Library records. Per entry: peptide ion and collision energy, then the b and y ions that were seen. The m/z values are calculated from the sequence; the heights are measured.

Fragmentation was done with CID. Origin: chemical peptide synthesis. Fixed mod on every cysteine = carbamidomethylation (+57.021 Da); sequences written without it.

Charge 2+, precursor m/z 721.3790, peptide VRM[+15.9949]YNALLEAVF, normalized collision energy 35
m/z 1177.603 intensidad 12 [b10], m/z 1106.566 intensidad 5 [b9], m/z 977.524 intensidad 7 [b8], m/z 864.440 intensidad 5 [b7], m/z 751.356 intensidad 2 [b6], m/z 691.403 intensidad 2 [y6], m/z 680.318 intensidad 1 [b5], m/z 638.840 intensidad 100 [b11^2+],
m/z 589.305 intensidad 100 [b10^2+], m/z 578.318 intensidad 2 [y5], m/z 553.787 intensidad 12 [b9^2+], m/z 489.266 intensidad 2 [b8^2+], m/z 465.234 intensidad 2 [y4], m/z 265.155 intensidad 2 [y2]

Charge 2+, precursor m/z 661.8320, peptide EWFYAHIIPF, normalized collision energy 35
m/z 1060.525 intensidad 100 [b8], m/z 1007.535 intensidad 3 [y8], m/z 860.466 intensidad 3 [y7], m/z 834.357 intensidad 2 [b6], m/z 697.403 intensidad 2 [y6], m/z 626.261 intensidad 3 [b4], m/z 597.311 intensidad 1 [y9^2+], m/z 579.293 intensidad 3 [b9^2+],
m/z 530.766 intensidad 8 [b8^2+], m/z 489.307 intensidad 2 [y4], m/z 474.224 intensidad 5 [b7^2+], m/z 417.682 intensidad 2 [b6^2+], m/z 376.223 intensidad 2 [y3], m/z 263.139 intensidad 92 [y2]

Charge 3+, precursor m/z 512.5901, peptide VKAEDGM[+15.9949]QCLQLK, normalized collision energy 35
m/z 1148.507 intensidad 2 [b10], m/z 875.393 intensidad 4 [b8], m/z 789.429 intensidad 33 [y6], m/z 747.334 intensidad 18 [b7], m/z 718.847 intensidad 12 [y12^2+], m/z 695.329 intensidad 35 [b12^2+], m/z 661.370 intensidad 46 [y5], m/z 654.800 intensidad 42 [y11^2+],
m/z 638.787 intensidad 22 [b11^2+], m/z 619.281 intensidad 4 [y10^2+], m/z 600.299 intensidad 7 [b6], m/z 574.757 intensidad 10 [b10^2+], m/z 554.760 intensidad 16 [y9^2+], m/z 543.277 intensidad 15 [b5], m/z 501.340 intensidad 100 [y4], m/z 497.246 intensidad 17 [y8^2+],
m/z 468.736 intensidad 8 [y7^2+], m/z 438.200 intensidad 20 [b8^2+], m/z 428.250 intensidad 9 [b4], m/z 395.218 intensidad 20 [y6^2+], m/z 388.255 intensidad 22 [y3], m/z 374.171 intensidad 19 [b7^2+], m/z 331.189 intensidad 7 [y5^2+], m/z 299.208 intensidad 1 [b3],
m/z 260.197 intensidad 20 [y2], m/z 251.173 intensidad 1 [y4^2+], m/z 228.171 intensidad 11 [b2], m/z 147.113 intensidad 3 [y1]

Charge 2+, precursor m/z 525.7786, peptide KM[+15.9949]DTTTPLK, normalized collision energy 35
m/z 922.455 intensidad 100 [y8], m/z 904.444 intensidad 52 [b8], m/z 791.360 intensidad 6 [b7], m/z 775.420 intensidad 42 [y7], m/z 694.308 intensidad 39 [b6], m/z 660.393 intensidad 32 [y6], m/z 593.260 intensidad 6 [b5], m/z 559.345 intensidad 10 [y5],
m/z 492.212 intensidad 10 [b4], m/z 461.731 intensidad 13 [y8^2+], m/z 458.297 intensidad 10 [y4], m/z 396.184 intensidad 23 [b7^2+], m/z 391.165 intensidad 16 [b3], m/z 388.213 intensidad 6 [y7^2+], m/z 357.250 intensidad 55 [y3], m/z 276.138 intensidad 10 [b2],
m/z 260.197 intensidad 10 [y2]

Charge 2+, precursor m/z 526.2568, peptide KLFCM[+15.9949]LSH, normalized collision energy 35
m/z 923.411 intensidad 68 [y7], m/z 896.437 intensidad 92 [b7], m/z 810.327 intensidad 100 [y6], m/z 809.405 intensidad 31 [b6], m/z 696.321 intensidad 6 [b5], m/z 663.259 intensidad 28 [y5], m/z 549.285 intensidad 4 [b4], m/z 503.228 intensidad 31 [y4],
m/z 462.209 intensidad 7 [y7^2+], m/z 448.722 intensidad 6 [b7^2+], m/z 405.206 intensidad 4 [b6^2+], m/z 389.255 intensidad 10 [b3], m/z 356.193 intensidad 7 [y3], m/z 243.109 intensidad 18 [y2], m/z 242.186 intensidad 11 [b2], m/z 156.077 intensidad 28 [y1]

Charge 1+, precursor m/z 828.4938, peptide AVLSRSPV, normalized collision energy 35
m/z 757.457 intensidad 3 [y7], m/z 711.415 intensidad 26 [b7], m/z 658.388 intensidad 7 [y6], m/z 614.362 intensidad 59 [b6], m/z 545.304 intensidad 20 [y5], m/z 527.330 intensidad 100 [b5], m/z 458.272 intensidad 4 [y4], m/z 371.229 intensidad 6 [b4],
m/z 302.171 intensidad 3 [y3], m/z 284.197 intensidad 3 [b3]

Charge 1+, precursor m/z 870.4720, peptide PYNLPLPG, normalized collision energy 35
m/z 795.440 intensidad 25 [b7], m/z 698.387 intensidad 100 [b6], m/z 610.356 intensidad 2 [y6], m/z 585.303 intensidad 9 [b5], m/z 496.313 intensidad 4 [y5], m/z 488.250 intensidad 36 [b4], m/z 383.229 intensidad 13 [y4], m/z 375.166 intensidad 19 [b3],
m/z 261.123 intensidad 2 [b2]

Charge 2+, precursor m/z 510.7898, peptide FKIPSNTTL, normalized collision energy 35
m/z 889.478 intensidad 18 [b8], m/z 873.504 intensidad 1 [y8], m/z 788.430 intensidad 14 [b7], m/z 745.409 intensidad 62 [y7], m/z 687.382 intensidad 7 [b6], m/z 632.325 intensidad 100 [y6], m/z 573.340 intensidad 3 [b5], m/z 535.272 intensidad 6 [y5],
m/z 486.307 intensidad 7 [b4], m/z 448.240 intensidad 2 [y4], m/z 445.243 intensidad 35 [b8^2+], m/z 394.719 intensidad 1 [b7^2+], m/z 389.255 intensidad 69 [b3], m/z 344.195 intensidad 2 [b6^2+], m/z 334.197 intensidad 5 [y3], m/z 276.171 intensidad 59 [b2],
m/z 233.150 intensidad 8 [y2]

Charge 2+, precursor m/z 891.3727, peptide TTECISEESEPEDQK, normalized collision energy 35
m/z 1635.633 intensidad 5 [b14], m/z 1507.574 intensidad 4 [b13], m/z 1450.600 intensidad 9 [y12], m/z 1392.547 intensidad 3 [b12], m/z 1290.570 intensidad 7 [y11], m/z 1177.485 intensidad 41 [y10], m/z 1166.452 intensidad 29 [b10], m/z 1090.453 intensidad 10 [y9],
m/z 1037.409 intensidad 6 [b9], m/z 961.411 intensidad 14 [y8], m/z 950.377 intensidad 9 [b8], m/z 832.368 intensidad 19 [y7], m/z 821.335 intensidad 6 [b7], m/z 790.325 intensidad 10 [y13^2+], m/z 745.336 intensidad 20 [y6], m/z 725.804 intensidad 4 [y12^2+],
m/z 616.294 intensidad 100 [y5], m/z 605.260 intensidad 8 [b5], m/z 589.246 intensidad 2 [y10^2+], m/z 545.730 intensidad 12 [y9^2+], m/z 519.241 intensidad 3 [y4], m/z 492.176 intensidad 6 [b4], m/z 416.688 intensidad 1 [y7^2+], m/z 390.198 intensidad 3 [y3],
m/z 275.171 intensidad 4 [y2]

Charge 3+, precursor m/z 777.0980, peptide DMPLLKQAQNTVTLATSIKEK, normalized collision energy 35
m/z 1339.704 intensidad 5 [b12], m/z 1304.742 intensidad 5 [y12], m/z 1240.635 intensidad 2 [b11], m/z 1190.699 intensidad 5 [y11], m/z 1139.588 intensidad 5 [b10], m/z 1107.630 intensidad 3 [y20^2+], m/z 1092.091 intensidad 17 [b20^2+], m/z 1089.651 intensidad 20 [y10],
m/z 1042.110 intensidad 52 [y19^2+], m/z 1027.569 intensidad 8 [b19^2+], m/z 1025.545 intensidad 11 [b9], m/z 993.583 intensidad 11 [y18^2+], m/z 990.583 intensidad 100 [y9], m/z 963.522 intensidad 6 [b18^2+], m/z 937.041 intensidad 28 [y17^2+], m/z 906.980 intensidad 6 [b17^2+],
m/z 897.486 intensidad 14 [b8], m/z 889.535 intensidad 42 [y8], m/z 880.499 intensidad 52 [y16^2+], m/z 863.464 intensidad 12 [b16^2+], m/z 826.449 intensidad 9 [b7], m/z 816.452 intensidad 22 [y15^2+], m/z 812.940 intensidad 8 [b15^2+], m/z 752.422 intensidad 14 [y14^2+],
m/z 720.879 intensidad 38 [b13^2+], m/z 716.904 intensidad 9 [y13^2+], m/z 705.414 intensidad 51 [y6], m/z 698.391 intensidad 11 [b6], m/z 670.356 intensidad 11 [b12^2+], m/z 652.875 intensidad 11 [y12^2+], m/z 620.821 intensidad 15 [b11^2+], m/z 604.366 intensidad 26 [y5],
m/z 595.853 intensidad 8 [y11^2+], m/z 570.296 intensidad 22 [b5], m/z 545.329 intensidad 8 [y10^2+], m/z 517.334 intensidad 9 [y4], m/z 513.276 intensidad 3 [b9^2+], m/z 495.795 intensidad 14 [y9^2+], m/z 457.212 intensidad 9 [b4], m/z 445.271 intensidad 5 [y8^2+],
m/z 413.728 intensidad 2 [b7^2+], m/z 404.250 intensidad 6 [y3], m/z 388.729 intensidad 3 [y7^2+], m/z 353.211 intensidad 2 [y6^2+], m/z 344.127 intensidad 6 [b3], m/z 276.155 intensidad 3 [y2], m/z 247.075 intensidad 3 [b2]